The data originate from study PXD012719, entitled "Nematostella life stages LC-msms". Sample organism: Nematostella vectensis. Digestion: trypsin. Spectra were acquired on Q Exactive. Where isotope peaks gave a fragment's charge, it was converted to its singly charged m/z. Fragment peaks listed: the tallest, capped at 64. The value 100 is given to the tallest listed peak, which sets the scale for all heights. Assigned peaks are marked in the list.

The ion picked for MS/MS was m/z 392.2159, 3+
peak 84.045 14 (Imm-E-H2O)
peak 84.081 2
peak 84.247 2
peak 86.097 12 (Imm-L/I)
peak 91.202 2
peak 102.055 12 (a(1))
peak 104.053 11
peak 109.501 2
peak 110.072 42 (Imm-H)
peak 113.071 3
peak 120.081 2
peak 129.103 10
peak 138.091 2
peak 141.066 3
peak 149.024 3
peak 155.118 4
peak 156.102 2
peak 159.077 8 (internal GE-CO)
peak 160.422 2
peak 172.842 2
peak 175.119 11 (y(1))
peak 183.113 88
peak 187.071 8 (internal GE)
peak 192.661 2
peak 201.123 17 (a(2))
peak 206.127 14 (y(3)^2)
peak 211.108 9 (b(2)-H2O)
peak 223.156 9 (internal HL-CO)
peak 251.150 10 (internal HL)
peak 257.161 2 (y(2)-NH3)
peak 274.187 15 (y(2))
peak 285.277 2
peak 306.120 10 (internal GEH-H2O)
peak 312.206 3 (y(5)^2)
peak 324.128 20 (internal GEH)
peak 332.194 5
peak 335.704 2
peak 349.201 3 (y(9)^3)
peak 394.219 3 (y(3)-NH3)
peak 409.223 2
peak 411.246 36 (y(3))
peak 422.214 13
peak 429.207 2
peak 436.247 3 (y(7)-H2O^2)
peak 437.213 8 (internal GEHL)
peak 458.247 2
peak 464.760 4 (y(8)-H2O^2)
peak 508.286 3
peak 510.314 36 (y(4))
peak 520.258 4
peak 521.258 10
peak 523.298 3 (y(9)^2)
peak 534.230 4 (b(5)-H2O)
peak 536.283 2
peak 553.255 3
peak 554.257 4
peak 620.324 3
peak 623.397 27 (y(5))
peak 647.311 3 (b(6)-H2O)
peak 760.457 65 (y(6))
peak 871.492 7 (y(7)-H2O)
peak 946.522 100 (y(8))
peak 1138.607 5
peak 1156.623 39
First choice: EVGEHLVHVR
Est. probability: 0.99
Mods: none; Molecular formula: C51H83N17O15; Intensity explained: 68%; Bonds covered: 8 of 9; Taxon: Nematostella vectensis; Measured neutral mass: 1173.626 Da; Residues whose order the peaks leave open: G3-E4